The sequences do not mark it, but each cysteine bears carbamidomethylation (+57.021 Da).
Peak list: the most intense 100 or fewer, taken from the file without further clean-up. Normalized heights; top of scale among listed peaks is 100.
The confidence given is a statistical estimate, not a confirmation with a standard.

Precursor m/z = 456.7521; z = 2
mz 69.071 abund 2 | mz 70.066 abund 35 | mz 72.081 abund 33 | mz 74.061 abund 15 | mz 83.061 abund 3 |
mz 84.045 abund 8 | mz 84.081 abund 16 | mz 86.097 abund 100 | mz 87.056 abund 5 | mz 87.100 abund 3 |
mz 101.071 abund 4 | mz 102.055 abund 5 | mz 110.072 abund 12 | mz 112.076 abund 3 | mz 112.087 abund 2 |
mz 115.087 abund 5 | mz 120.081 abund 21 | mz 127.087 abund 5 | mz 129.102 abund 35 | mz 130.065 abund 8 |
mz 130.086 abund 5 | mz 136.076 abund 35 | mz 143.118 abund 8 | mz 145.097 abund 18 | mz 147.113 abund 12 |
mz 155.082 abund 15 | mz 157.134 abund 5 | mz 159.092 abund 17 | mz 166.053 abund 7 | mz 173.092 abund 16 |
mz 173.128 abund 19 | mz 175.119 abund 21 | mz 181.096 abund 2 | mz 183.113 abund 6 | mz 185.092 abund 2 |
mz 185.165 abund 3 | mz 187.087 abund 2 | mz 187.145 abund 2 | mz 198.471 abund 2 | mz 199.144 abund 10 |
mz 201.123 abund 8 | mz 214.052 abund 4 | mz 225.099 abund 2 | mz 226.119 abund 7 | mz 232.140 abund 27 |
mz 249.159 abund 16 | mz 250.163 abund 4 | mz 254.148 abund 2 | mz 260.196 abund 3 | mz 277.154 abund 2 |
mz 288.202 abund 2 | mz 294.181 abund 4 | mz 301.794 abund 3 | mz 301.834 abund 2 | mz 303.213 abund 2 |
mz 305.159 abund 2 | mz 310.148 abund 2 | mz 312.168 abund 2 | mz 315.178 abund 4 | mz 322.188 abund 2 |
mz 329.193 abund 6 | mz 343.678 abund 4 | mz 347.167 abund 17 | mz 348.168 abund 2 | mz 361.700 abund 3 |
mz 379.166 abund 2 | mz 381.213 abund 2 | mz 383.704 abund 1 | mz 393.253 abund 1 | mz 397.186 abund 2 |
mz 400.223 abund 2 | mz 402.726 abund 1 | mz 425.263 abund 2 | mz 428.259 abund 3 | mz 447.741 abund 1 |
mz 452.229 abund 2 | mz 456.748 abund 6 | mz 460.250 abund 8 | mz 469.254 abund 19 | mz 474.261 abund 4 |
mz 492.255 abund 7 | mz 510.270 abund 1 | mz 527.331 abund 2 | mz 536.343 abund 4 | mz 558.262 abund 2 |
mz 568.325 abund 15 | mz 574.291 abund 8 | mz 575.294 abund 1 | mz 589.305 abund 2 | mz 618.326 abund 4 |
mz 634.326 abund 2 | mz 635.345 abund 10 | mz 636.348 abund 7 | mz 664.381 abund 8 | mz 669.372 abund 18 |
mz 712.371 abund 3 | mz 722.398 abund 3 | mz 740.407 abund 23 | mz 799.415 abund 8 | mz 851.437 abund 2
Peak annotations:
175.119  y1 +R
322.188  y2 +F
469.254  y3 +F
568.325  y4 +V
669.372  y5 +T
740.407  y6 +A
173.092  b2 +AT
305.159  y2-NH3
452.229  y3-NH3
722.398  y6-H2O
361.700  y6-H2O++
155.082  b2-H2O
226.119  b3-H2O
145.097  a2
447.741  parent-H2O++
456.748  parent++
72.081  immonium V
74.061  immonium T
112.087  immonium R-NH3
120.081  immonium F
Interpretation: ATATVFFR
Posterior probability: 99%
Formula: C43H65N11O11
Theoretical neutral mass: 911.4865 Da
Matched intensity: 29%
Cleavages seen: 6 of 7
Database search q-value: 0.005
Protein match: Cyclin-like domain-containing protein (SMACR_03142, A0A8S8ZWI9)
Position in protein: 115-122

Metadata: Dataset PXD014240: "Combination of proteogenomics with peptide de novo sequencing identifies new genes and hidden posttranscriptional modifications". The material is from Sordaria macrospora. Conditions of this sample: strain: R19027 (wild type); genotype: wild type; genome: PRJNA391581; material: mycelium; time: 7 days; medium: BMM liquid medium; method: trypsin digestion, pH 8. Enzyme: trypsin.